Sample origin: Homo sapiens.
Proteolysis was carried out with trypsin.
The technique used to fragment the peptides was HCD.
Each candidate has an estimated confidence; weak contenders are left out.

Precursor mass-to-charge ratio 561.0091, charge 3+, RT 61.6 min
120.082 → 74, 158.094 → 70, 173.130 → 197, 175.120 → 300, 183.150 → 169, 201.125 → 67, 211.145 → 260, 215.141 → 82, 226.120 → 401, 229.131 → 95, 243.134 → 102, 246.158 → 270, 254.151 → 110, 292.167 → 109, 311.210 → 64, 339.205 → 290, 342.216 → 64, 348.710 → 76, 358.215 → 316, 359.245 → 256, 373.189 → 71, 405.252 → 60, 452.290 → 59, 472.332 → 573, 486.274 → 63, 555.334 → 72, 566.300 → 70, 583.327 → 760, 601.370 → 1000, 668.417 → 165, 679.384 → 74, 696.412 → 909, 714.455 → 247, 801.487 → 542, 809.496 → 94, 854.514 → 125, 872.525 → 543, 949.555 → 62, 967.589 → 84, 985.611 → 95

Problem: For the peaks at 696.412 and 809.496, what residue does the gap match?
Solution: gap=113.084; residue=leucine or isoleucine (L/I); residue mass=113.084

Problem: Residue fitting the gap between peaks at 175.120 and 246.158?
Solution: The residue mass of alanine (A) is 71.037, which matches the gap of 71.038.

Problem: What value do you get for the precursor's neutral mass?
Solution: 1680.005 Da, found by subtracting 1.00728 from the m/z and multiplying the difference by 3.

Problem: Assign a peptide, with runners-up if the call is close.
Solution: PLFPQILASIELLAR - high

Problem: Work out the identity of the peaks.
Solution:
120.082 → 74 imm. F, 158.094 → 70 y1-NH3, 173.130 → 197 int. SI-CO, 175.120 → 300 y1, 183.150 → 169 a2, 201.125 → 67 int. SI, 211.145 → 260 b2, 215.141 → 82 int. IE-CO, 226.120 → 401 int. PQ, 229.131 → 95 y2-NH3, 243.134 → 102 int. IE, 246.158 → 270 y2, 254.151 → 110 ?, 292.167 → 109 ?, 311.210 → 64 ?, 339.205 → 290 int. PQI, 342.216 → 64 y3-NH3, 348.710 → 76 ?, 358.215 → 316 b3, 359.245 → 256 y3, 373.189 → 71 int. FPQ, 405.252 → 60 ?, 452.290 → 59 int. PQIL, 472.332 → 573 y4, 486.274 → 63 int. LFPQ, 555.334 → 72 parent-NH3 3+, 566.300 → 70 b5-NH3, 583.327 → 760 b5, 601.370 → 1000 y5, 668.417 → 165 a6, 679.384 → 74 b6-NH3, 696.412 → 909 b6, 714.455 → 247 y6, 801.487 → 542 y7, 809.496 → 94 b7, 854.514 → 125 y8-H2O, 872.525 → 543 y8, 949.555 → 62 b9-H2O, 967.589 → 84 ?, 985.611 → 95 y9

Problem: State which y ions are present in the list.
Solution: y1, y2, y3, y4, y5, y6, y7, y8 and y9.